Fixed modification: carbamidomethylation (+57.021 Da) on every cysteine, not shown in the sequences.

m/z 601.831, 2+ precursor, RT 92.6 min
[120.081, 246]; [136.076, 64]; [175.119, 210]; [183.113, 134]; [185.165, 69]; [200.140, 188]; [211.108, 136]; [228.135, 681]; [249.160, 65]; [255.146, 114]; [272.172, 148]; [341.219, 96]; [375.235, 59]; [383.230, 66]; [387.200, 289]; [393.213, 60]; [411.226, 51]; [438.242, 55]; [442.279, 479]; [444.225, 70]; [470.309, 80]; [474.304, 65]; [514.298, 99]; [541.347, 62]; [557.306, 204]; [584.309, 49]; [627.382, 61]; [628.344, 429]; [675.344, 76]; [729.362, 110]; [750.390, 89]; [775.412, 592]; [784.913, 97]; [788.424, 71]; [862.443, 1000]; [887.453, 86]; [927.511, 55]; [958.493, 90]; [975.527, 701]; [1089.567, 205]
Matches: {"INLSFADGLPR": "99%"}
Modified residues: none
Monoisotopic mass: 1201.6455 Da
Matched intensity: 74%
Bond coverage: 9 of 10
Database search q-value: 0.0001
From protein: Mycocyclosin synthase (cyp121, P9WPP7)
Position in protein: 276-286
Neutral mass: 1201.647 Da
Order taken from the database: G8-L9
Peak labels:
* 120.081 = immonium F
* 175.119 = y1
* 200.140 = a2
* 211.108 = b2-NH3
* 228.135 = b2
* 255.146 = y2-NH3
* 272.172 = y2
* 341.219 = b3
* 411.226 = b4-NH3
* 442.279 = y4
* 557.306 = y5
* 628.344 = y6
* 775.412 = y7
* 862.443 = y8
* 958.493 = y9-NH3
* 975.527 = y9
* 1089.567 = y10

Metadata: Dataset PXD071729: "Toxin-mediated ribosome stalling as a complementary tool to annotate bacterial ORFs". The sample derives from Mycobacterium tuberculosis H37Rv. Proteins were subjected to digestion with trypsin. These spectra were measured on Orbitrap Eclipse.